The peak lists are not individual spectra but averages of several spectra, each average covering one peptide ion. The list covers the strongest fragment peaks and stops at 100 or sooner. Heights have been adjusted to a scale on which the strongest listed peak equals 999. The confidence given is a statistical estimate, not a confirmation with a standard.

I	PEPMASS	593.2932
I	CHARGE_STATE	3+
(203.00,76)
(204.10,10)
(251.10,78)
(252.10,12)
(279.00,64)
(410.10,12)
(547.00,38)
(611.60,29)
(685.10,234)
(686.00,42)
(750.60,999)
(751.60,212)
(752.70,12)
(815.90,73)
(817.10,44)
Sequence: FMMFESQNKDLLFK
Estimated confidence: 90%
Modified residues: none
Formula: C82H124N18O22S2
Calculated mass: 1776.8579 Da
Bonds covered: 5 of 13
Protein match: Ovotransferrin (P02789)
Protein positions: 644-657
Residues the ladder does not order: S6-K14
Assignments:
a2	251.10
b2	279.00
b3	410.10
y9 2+	547.00
y10 2+	611.60
y11 2+	685.10
y12 2+	750.60
y13 2+	815.90

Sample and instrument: Sample source (organism): Gallus gallus. Fragment ions were generated by CID. Fragment m/z values are accurate only to about 0.5.